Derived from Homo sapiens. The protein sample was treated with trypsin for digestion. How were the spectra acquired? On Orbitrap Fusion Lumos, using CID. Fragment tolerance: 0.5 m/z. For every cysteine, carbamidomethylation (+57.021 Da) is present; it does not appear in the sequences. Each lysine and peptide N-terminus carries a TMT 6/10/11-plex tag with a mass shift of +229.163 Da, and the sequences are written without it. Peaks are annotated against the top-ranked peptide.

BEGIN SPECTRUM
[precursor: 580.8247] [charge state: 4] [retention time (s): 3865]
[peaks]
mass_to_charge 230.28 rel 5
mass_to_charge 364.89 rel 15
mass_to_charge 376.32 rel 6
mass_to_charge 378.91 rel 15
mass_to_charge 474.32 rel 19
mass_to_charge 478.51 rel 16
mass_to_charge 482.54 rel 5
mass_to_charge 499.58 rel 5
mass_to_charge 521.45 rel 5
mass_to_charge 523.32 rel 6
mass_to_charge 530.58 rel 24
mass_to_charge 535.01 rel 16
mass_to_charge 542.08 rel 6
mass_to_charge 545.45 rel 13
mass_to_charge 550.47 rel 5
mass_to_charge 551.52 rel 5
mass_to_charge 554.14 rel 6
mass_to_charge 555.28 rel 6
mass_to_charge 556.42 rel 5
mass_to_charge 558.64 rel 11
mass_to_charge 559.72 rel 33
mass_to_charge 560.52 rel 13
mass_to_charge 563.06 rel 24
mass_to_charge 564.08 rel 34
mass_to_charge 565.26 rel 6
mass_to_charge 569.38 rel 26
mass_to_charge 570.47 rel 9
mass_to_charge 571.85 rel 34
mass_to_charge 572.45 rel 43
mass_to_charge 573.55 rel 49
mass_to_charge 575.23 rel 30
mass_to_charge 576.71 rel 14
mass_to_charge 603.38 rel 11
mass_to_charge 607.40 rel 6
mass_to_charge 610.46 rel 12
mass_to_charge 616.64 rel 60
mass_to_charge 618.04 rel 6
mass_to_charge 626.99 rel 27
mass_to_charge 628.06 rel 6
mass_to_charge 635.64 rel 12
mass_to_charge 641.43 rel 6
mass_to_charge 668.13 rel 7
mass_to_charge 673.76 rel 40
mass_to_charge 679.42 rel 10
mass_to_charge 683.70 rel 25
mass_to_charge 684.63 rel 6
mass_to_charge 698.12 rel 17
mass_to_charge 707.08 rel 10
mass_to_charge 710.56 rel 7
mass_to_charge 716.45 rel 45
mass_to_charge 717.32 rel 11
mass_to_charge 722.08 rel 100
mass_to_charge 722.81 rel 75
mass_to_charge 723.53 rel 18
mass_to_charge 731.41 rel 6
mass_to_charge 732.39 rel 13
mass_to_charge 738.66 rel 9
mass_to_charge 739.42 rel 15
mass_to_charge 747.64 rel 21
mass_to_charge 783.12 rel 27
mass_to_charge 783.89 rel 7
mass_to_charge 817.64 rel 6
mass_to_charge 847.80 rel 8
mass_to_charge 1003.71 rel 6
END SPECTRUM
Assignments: [(474.32, "y4"), (603.38, "y5"), (732.39, "y6"), (545.45, "y7++"), (626.99, "y8++"), (683.70, "y9++"), (747.64, "y10++"), (783.12, "y11++"), (378.91, "b4++"), (478.51, "b6++"), (535.01, "b7++"), (530.58, "b9+++"), (573.55, "b10+++"), (635.64, "b12+++"), (673.76, "b13+++"), (716.45, "b14+++"), (739.42, "b4-NH3"), (610.46, "b3-NH3 or b11-H2O+++"), (616.64, "b8++ or b11+++"), (576.71, "p-H2O++++")]
Sequence: RLQEAQLYKEEGNQR (firm)
Modifications: only the fixed ones
Formula: C94[13C]8H168N28[15N]2O31
Theoretical neutral mass: 2319.2701 Da
Explained intensity: 42%
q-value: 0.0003
Source protein: Tetratricopeptide repeat protein 9C (TTC9C, Q8N5M4)
Organism: Homo sapiens
Observed mass: 2319.270 Da
Stretches of unproven order: R1-E4